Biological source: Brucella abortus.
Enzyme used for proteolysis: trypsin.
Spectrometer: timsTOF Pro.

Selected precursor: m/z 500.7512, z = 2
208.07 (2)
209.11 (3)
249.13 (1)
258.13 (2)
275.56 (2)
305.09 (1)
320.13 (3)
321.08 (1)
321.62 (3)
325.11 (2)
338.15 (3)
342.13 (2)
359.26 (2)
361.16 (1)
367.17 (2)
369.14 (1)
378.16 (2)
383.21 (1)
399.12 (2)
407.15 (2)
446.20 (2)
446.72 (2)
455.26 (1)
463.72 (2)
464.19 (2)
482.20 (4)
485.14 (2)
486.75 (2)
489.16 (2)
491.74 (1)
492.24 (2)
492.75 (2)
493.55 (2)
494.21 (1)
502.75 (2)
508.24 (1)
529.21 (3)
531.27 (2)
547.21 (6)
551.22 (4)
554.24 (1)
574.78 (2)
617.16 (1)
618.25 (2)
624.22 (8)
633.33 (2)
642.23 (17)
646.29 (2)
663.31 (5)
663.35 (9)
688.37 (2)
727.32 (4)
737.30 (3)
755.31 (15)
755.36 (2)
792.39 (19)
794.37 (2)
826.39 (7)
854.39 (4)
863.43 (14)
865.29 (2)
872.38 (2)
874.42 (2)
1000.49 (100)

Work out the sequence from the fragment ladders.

A precursor at m/z 500.7512 with charge 2+ means a neutral mass of 999.488 Da.

y series read C-terminus first; origin at water plus a proton (19.018):
y(n) 359.26: +340.24 = residues left unassigned
y(n) 663.35: +304.09 = residues left unassigned
y(n) 792.39: +129.04 = E
y(n) 863.43: +71.04 = A
Delta (MH+ - last y): 137.07 = H

Series: b; read from: N-terminus; start: a proton (1.007):
b(n) 338.15: +337.14 = residues left unassigned
b(n) 482.20: +144.05 = a gap consistent with G + S
b(n) 642.23: +160.03 = C(+57.02)
b(n) 755.31: +113.08 = L/I
b(n) 854.39: +99.08 = V
Gap between the last b ion and the whole peptide (MH+, less water): 128.09 = K

What the steps support is HAE[144.05]C[Carbamidomethyl]LVK; they leave the rest open. Leu and Ile weigh the same, so both are written L.

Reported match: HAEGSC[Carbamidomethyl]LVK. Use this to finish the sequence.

Gap 144.05 -> GS (144.053)
Its calculated mass is 999.481 Da, and the precursor gives 999.488.

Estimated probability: 99%
What each peak is: precursor at 1000.49, y7 at 792.39, b6 at 642.23, b7 at 755.31, y8 at 863.43, y6 at 663.35, b6-H2O at 624.22, a8 at 826.39, a7 at 727.32, b8 at 854.39, b5 at 482.20, b6++ at 321.62, b3-H2O at 320.13, b7-H2O at 737.30, b3 at 338.15, y3 at 359.26, precursor-NH3++ at 492.24, b7++ at 378.16, b5-H2O at 464.19, precursor-H2O++ at 491.74